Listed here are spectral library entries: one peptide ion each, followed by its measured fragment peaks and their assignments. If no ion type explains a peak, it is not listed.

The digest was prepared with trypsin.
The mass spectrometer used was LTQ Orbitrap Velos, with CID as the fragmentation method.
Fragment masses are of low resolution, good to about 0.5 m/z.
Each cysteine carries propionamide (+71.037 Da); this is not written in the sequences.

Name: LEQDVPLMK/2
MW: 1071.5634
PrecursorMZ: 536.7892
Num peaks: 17
215.13 13 a(2)
243.10 22 b(2)
260.16 6 y(2)-18
371.23 10 b(3)
406.71 22 y(7)-18^2
415.85 49 y(7)^2
480.29 7 y(8)^2
486.32 11 b(4)
488.31 59 y(4)
567.31 7 b(5)-18
585.32 24 b(5)
587.38 13 y(5)
702.46 36 y(6)
812.47 14 y(7)-18
813.46 16 y(7)-17
830.49 100 y(7)
926.50 9 b(8)
Assignment confidence: firm

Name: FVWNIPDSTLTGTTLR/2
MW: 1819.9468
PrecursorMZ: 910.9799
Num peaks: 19
389.25 1 y(3)
632.41 8 a(5)
643.33 19 b(5)-17
644.36 6 b(5)-17 isotope
648.39 5 y(6)
660.36 29 b(5)
661.39 9 b(5) isotope
761.45 2 y(7)
788.11 15 y(14)^2
949.58 2 y(9)
950.60 1 y(9) isotope
1143.74 3 y(11)-18
1144.74 2 y(11)-18 isotope
1161.61 100 y(11)
1162.58 55 y(11) isotope
1173.57 2 b(10)
1174.69 1 b(10) isotope
1388.78 4 y(13)
1389.75 2 y(13) isotope
Assignment confidence: firm

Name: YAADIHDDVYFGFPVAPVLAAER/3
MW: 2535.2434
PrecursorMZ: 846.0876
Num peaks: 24
511.93 50 y(10)^2
585.66 8 y(11)^2
655.99 4 b(11)^2
684.35 13 b(12)^2
755.50 48 y(7)
756.50 10 y(7) isotope
758.05 58 b(13)^2
806.59 8 b(14)^2
826.57 25 y(8)
827.66 15 y(8) isotope
855.92 5 b(15)^2
891.63 29 b(16)^2
925.61 11 y(9)
926.68 7 y(9) isotope
1000.51 7 b(9)
1022.66 100 y(10)
1023.67 37 y(10) isotope
1049.82 31 y(19)-18^2
1081.78 6 b(20)^2
1226.73 6 y(12)
1310.53 6 b(11)
1367.68 9 b(12)
1514.71 29 b(13)
1515.70 24 b(13) isotope
Assignment confidence: firm

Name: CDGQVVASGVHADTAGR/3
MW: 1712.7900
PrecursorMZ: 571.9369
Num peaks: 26
232.17 3 y(2)
347.08 5 b(3)
364.22 17 y(7)^2
404.25 11 y(4)
442.32 8 y(9)^2
457.21 5 b(4)-18
458.19 5 b(4)-17
475.20 13 b(4)
476.18 3 b(4) isotope
485.86 34 y(10)^2
519.37 10 y(5)
521.42 59 y(11)^2
556.29 5 b(5)-18
557.26 7 b(5)-17
562.02 21 y(12)-18^2
563.13 68 b(11)^2
590.34 11 y(6)
620.53 90 y(13)^2
673.31 5 b(6)
684.52 15 y(14)^2
713.07 100 y(15)^2
727.38 22 y(7)
728.35 8 y(7) isotope
770.59 18 y(16)^2 or b(16)^2
970.50 4 y(10)
1041.61 3 y(11)
Assignment confidence: firm

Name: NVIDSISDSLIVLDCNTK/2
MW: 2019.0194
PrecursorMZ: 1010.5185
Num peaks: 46
536.21 22 y(4)
624.30 10 b(6)-18
642.25 8 b(6)
651.29 61 y(5)
652.27 15 y(5) isotope
712.45 6 b(7)-17
729.38 7 b(7)
764.35 91 y(6)
765.37 33 y(6) isotope
844.47 6 b(8)
845.48 6 y(7)-18
863.38 100 y(7)
864.42 34 y(7) isotope
903.95 6 y(16)^2
931.56 5 b(9)
976.55 55 y(8)
977.52 19 y(8) isotope
1026.59 13 b(10)-18
1044.57 11 b(10)
1045.51 8 b(10) isotope
1089.53 12 y(9)
1090.62 7 y(9) isotope
1139.63 20 b(11)-18
1140.69 13 b(11)-18 isotope
1157.55 48 b(11)
1176.73 16 y(10)
1177.72 8 y(10) isotope
1238.67 28 b(12)-18
1256.60 47 b(12)
1257.63 18 b(12) isotope
1291.69 13 y(11)
1351.83 11 b(13)-18
1352.79 12 b(13)-17
1361.72 6 y(12)-17
1369.66 38 b(13)
1370.67 19 b(13) isotope
1378.64 47 y(12)
1379.70 42 y(12) isotope
1484.71 14 b(14)
1485.76 6 b(14) isotope
1578.76 7 y(14)
1579.82 7 y(14) isotope
1658.93 7 b(15)
1676.79 5 y(15)-17
1693.82 7 y(15)
1694.80 6 y(15) isotope
Assignment confidence: firm